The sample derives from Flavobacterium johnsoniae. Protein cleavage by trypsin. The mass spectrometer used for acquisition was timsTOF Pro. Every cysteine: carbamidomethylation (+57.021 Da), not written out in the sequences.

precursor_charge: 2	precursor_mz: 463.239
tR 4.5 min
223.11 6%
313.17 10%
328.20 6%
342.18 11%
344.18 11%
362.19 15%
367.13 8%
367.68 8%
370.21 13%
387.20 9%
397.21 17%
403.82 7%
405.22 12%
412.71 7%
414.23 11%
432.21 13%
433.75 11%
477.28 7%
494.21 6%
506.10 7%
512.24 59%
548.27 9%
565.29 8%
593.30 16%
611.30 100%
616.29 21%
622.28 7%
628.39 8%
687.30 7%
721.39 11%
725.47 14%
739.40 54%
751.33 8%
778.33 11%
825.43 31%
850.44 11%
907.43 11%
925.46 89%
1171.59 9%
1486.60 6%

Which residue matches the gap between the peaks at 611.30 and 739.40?
With a residue mass of 128.09, lysine (K) matches the gap of 128.10.

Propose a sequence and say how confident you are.
GEKVDSYK
Estimated probability: 99%
Lower-ranked matches: none in contention

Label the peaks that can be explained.
611.30: y5
925.46: parent
512.24: y4
739.40: y6
616.29: b6
397.21: y3
593.30: y5-H2O
370.21: y6²⁺
850.44: y7-H2O
414.23: b4
721.39: y6-H2O

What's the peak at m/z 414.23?
m/z 414.23 is labelled b4, which refers to the first 4 residues (GEKV), charge 1+.